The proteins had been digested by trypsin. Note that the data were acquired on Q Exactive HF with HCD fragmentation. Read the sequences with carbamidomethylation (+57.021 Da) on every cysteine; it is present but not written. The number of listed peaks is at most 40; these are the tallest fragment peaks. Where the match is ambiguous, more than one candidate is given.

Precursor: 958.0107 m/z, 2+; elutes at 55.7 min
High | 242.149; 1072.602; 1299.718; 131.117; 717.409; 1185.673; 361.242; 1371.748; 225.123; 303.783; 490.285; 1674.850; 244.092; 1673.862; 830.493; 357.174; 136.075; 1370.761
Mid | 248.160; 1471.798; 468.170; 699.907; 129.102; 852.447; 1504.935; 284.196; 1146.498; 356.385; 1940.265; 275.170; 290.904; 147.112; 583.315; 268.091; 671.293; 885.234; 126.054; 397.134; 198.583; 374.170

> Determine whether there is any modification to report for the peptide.
Nope.

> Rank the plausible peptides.
LQDSTANLNQLNLELTK
Confidence in the match: near certain, 99%
Also possible: none

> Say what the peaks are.
129.102 [y1-H2O], 147.112 [y1], 225.123 [b2-NH3], 242.149 [b2], 244.092 [internal-QD], 248.160 [y2], 357.174 [b3], 361.242 [y3], 490.285 [y4], 717.409 [y6], 830.493 [y7], 1072.602 [y9], 1185.673 [y10], 1299.718 [y11], 1370.761 [y12], 1471.798 [y13], 1673.862 [y15]